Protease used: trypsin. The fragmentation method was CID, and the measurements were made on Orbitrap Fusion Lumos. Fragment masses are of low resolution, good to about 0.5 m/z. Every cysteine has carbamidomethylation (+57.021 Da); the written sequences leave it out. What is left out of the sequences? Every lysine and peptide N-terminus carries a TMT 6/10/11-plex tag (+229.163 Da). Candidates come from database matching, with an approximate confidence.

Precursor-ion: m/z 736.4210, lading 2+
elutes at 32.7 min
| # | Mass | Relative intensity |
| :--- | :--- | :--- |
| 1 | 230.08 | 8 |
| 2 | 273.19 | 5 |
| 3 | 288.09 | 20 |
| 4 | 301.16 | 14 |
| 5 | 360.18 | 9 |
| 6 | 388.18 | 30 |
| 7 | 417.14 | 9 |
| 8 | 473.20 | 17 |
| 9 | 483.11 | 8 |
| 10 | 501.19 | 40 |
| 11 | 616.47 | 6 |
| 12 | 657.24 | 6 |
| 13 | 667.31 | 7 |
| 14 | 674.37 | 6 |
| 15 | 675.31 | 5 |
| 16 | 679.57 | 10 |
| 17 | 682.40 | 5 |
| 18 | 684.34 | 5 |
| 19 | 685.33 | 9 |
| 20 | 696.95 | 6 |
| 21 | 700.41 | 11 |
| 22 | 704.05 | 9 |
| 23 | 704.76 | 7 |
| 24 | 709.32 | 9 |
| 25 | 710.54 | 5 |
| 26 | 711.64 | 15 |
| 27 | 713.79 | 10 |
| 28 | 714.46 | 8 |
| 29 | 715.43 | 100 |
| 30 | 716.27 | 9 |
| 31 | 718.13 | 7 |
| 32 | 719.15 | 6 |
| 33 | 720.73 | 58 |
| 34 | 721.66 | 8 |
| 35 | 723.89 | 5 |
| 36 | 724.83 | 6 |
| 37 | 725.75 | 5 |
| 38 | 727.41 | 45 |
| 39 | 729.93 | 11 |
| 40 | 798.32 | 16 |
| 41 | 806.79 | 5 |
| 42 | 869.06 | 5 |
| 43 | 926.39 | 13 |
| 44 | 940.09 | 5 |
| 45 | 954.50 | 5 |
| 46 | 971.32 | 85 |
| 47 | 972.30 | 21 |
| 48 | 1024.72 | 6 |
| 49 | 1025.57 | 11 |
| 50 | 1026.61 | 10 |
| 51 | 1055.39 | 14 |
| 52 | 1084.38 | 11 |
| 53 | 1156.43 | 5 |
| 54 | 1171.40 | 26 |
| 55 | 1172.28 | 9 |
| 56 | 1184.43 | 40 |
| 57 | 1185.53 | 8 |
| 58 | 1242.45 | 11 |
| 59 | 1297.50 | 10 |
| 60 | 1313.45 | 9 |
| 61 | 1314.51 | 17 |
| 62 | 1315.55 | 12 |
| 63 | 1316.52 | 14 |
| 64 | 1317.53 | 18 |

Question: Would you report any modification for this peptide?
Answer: No, there is none to report.

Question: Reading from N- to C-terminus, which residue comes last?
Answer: Arginine, written R.

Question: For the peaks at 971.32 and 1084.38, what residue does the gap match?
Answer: Gap of 113.06 observed, consistent with residue mass 113.08 for leucine or isoleucine (L/I).

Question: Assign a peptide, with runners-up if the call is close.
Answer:
- ASLPSIQEELR	confident

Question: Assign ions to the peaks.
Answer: y8 971.32; parent-H2O(2+) 727.41; b9 1184.43; b3 501.19; b2 388.18; y10 1171.40; y8 isotope 972.30; y2 288.09; a3 473.20; b6 798.32; b8 1055.39; b1 301.16; b7 926.39; y9 1084.38; b10 1297.50; b5 685.33; y10 isotope 1172.28; y3 417.14; a2 360.18; b3-H2O 483.11; b9 isotope 1185.53; b5-H2O 667.31; a1 273.19; a9 1156.43

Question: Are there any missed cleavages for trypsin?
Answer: Zero.

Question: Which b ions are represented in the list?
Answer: b1, b2, b3, b5, b6, b7, b8, b9 and b10.

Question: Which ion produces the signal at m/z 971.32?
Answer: You are looking at y8 at m/z 971.32, which corresponds to the last 8 residues (PSIQEELR), charge 1+.